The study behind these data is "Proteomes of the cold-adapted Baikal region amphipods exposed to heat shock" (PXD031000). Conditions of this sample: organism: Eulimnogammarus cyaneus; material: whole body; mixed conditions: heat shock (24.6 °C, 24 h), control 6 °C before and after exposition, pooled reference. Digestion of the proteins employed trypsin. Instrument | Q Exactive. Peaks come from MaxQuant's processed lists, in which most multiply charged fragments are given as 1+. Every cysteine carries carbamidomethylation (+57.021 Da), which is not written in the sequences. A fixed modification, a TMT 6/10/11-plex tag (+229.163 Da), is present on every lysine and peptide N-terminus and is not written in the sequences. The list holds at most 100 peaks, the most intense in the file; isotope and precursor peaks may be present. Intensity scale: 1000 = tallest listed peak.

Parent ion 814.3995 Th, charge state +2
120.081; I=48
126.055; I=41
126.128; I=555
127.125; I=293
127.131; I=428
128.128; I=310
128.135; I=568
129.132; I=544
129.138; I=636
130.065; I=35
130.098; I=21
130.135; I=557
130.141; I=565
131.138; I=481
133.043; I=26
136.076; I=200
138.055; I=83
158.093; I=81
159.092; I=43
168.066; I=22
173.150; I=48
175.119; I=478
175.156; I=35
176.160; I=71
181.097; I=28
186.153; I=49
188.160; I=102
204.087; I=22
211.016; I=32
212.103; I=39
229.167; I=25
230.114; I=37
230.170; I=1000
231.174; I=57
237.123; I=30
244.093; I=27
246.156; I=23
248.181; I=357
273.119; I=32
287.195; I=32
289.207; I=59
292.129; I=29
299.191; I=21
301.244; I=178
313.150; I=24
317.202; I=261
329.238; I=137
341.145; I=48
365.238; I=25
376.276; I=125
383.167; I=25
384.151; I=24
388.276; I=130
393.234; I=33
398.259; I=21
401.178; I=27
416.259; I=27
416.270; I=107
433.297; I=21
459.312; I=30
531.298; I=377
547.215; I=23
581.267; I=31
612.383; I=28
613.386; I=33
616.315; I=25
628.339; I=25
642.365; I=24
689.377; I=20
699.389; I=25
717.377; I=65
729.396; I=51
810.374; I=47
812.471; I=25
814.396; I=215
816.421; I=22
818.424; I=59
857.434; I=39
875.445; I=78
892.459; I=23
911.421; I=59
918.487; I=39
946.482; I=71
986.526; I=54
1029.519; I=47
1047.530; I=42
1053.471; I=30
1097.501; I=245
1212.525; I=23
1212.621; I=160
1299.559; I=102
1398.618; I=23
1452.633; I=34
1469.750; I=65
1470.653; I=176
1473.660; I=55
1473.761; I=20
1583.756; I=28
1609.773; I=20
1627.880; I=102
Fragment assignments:
175.119  y1 +R
581.267  y4 +YQD
810.374  y7 +GAT
911.421  y8 +T
1097.501  y9 +W
1212.525  y10 +D
1299.559  y11 +S
329.238  b1 +V
416.270  b2 +S
531.298  b3 +D
717.377  b4 +W
818.424  b5 +T
875.445  b6 +G
946.482  b7 +A
1047.530  b8 +T
158.093  y1-NH3
273.119  y2-NH3
401.178  y3-NH3
398.259  b2-H2O
857.434  b6-H2O
1029.519  b8-H2O
301.244  a1
388.276  a2
689.377  a4
918.487  a7
814.396  precursor++
212.103  internal TGA-H2O
230.114  internal TGA
136.076  Imm-Y
159.092  Imm-W
230.170  whole tag
126.128  reporter
127.125  reporter
127.131  reporter
128.128  reporter
128.135  reporter
129.132  reporter
129.138  reporter
130.135  reporter
130.141  reporter
131.138  reporter
231.174  whole tag 13C
Match: VSDWTGATYQDR - 0.99
Modifications: only the fixed ones
Error: +0.2 ppm
Share of listed intensity explained: 75%
Backbone bonds with an ion: 9 of 11
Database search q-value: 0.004
Order not shown by the fragments: Y9-D11